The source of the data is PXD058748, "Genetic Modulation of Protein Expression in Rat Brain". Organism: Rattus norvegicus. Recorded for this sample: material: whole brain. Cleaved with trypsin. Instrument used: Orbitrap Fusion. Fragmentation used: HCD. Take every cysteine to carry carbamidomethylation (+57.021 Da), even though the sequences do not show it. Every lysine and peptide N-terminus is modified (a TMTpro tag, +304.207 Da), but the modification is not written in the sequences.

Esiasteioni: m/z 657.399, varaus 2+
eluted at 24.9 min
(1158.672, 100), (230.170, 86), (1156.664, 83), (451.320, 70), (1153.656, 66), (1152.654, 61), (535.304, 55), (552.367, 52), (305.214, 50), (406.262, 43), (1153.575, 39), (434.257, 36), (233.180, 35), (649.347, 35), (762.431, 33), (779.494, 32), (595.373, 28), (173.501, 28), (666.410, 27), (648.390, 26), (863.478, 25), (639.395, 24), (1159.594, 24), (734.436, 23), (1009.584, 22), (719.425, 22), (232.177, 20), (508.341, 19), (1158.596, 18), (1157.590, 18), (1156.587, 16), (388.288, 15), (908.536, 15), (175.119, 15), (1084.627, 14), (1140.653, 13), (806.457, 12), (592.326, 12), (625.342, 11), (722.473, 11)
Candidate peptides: {"TEGGITK": 0.99}
Modified residues: only the fixed ones
Molecular formula: C45[13C]14H102N10[15N]4O18
Theoretical neutral mass: 1312.7848 Da
Matched intensity: 36%
Bond coverage: 6 of 6
From protein: E3 ubiquitin-protein ligase TRIM9 (Trim9, Q91ZY8)
Residues: 637-643
Observed mass: 1312.783 Da
Order not fixed by the main ion series: none
Assignments: {"305.21": "whole tag", "406.26": "b1", "451.32": "y1", "535.30": "b2", "552.37": "y2", "592.33": "b3", "648.39": "p-H2O++", "649.35": "b4", "722.47": "y4", "734.44": "a5", "762.43": "b5", "779.49": "y5", "863.48": "b6", "908.54": "y6"}